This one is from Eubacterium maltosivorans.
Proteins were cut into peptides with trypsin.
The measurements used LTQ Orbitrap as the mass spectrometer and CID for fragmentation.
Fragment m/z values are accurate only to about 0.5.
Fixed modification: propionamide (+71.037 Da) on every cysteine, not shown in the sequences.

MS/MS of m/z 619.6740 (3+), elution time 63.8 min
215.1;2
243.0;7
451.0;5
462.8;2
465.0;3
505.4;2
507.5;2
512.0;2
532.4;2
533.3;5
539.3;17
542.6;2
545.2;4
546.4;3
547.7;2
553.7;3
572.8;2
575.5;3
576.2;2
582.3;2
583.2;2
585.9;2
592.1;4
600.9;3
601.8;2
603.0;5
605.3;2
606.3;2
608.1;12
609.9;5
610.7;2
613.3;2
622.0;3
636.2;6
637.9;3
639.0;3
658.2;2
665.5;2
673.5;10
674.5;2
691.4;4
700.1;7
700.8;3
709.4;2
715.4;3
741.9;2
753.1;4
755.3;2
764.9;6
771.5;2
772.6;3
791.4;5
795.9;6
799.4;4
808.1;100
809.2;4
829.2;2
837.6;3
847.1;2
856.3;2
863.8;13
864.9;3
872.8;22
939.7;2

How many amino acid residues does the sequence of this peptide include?
The peptide has 16 residues.

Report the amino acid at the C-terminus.
K, that is, lysine.

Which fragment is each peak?
mz,ion
545.2,y4
673.5,y6
700.1,y12²⁺
808.1,y14²⁺
539.3,y14³⁺
872.8,y15²⁺
243.0,b2
215.1,a2
863.8,y15-H2O²⁺ or y15-NH3²⁺
674.5,y6 13C

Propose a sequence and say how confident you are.
1. IESEQQLEKVGAELRK (99%)

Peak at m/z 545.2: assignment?
The peak at m/z 545.2 belongs to y4, i.e. the last 4 residues (ELRK), charge 1+.